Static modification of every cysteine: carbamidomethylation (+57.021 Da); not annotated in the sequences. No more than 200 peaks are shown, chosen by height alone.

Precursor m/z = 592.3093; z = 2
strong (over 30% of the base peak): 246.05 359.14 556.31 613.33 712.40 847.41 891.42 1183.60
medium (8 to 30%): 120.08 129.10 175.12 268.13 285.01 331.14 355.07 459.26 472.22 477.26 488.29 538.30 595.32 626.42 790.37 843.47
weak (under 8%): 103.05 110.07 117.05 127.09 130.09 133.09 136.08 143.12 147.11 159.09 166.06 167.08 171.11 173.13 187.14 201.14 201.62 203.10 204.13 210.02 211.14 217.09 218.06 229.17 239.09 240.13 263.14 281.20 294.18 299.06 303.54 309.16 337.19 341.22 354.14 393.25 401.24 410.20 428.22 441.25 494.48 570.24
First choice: (+27.99)-GCLLVGPPGTGK, 0.90
PTMs: formylation on the N-terminus | Formula: C51H86N14O16S | Theoretical neutral mass: 1182.6067 Da | Precursor mass error: -2.2 ppm | Bonds covered: 8 of 11 | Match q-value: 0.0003 | Neutral mass: 1182.604 Da
Peak identities: 129.10 [y(1)-H2O], 130.09 [y(1)-NH3], 147.11 [y(1)], 204.13 [y(2)], 218.06 [a(2)], 246.05 [b(2)], 309.16 [int. GPPG], 331.14 [a(3)], 359.14 [b(3)], 410.20 [int. PPGTG], 441.25 [y(5)-H2O], 459.26 [y(5)], 472.22 [b(4)], 538.30 [y(6)-H2O], 556.31 [y(6)], 595.32 [y(7)-H2O], 613.33 [y(7)], 712.40 [y(8)]

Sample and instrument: The origin of the sample is Chlamydomonas reinhardtii. Sample details: material: cells, membrane-enriched pellet; treatment: UV-B; time: 16 h; medium: High Salt Medium. The peptides come from proteins digested with trypsin. MS/MS acquired on Q Exactive HF.